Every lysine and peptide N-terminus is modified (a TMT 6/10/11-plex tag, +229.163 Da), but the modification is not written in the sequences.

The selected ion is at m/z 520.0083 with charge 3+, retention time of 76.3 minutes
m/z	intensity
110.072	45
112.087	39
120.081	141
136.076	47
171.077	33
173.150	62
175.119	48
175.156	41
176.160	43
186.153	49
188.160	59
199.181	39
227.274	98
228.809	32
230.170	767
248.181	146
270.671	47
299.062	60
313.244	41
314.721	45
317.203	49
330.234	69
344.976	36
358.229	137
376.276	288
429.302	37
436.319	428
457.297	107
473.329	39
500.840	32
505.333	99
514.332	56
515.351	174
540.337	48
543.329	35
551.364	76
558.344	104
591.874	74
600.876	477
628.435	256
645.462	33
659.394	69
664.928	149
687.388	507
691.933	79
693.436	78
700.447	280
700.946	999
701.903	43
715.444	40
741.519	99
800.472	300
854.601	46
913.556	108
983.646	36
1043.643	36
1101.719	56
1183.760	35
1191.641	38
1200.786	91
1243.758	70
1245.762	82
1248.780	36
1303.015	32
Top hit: QVTELLLRK
Certainty: 99%
Modified residues: only the fixed ones | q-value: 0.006 | Source protein: Poly [ADP-ribose] polymerase tankyrase-1 (TNKS, O95271) | Location: 539-547 | Neutral mass: 1557.003 Da | Stretches of unproven order: L7-R8
Identified fragments:
m/z 376.276: y1
m/z 645.462: y3
m/z 436.319: y5^2
m/z 500.840: y6^2
m/z 1101.719: y7
m/z 551.364: y7^2
m/z 1200.786: y8
m/z 358.229: b1
m/z 457.297: b2
m/z 558.344: b3
m/z 687.388: b4
m/z 800.472: b5
m/z 913.556: b6
m/z 591.874: b8^2
m/z 515.351: y2-17
m/z 628.435: y3-17
m/z 314.721: y3-17^2
m/z 741.519: y4-17
m/z 854.601: y5-17
m/z 983.646: y6-17
m/z 1183.760: y8-17
m/z 540.337: b3-18
m/z 330.234: a1
m/z 429.302: a2
m/z 659.394: a4
m/z 514.332: p-17^3
m/z 112.087: immonium R-17
m/z 230.170: intact tag

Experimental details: The sample derives from Homo sapiens. Recorded for this sample: strain: SK-MEL-28; material: melanoma cells. Cleavage enzyme: trypsin. Instrument: Orbitrap Exploris 480 (fragmentation by HCD).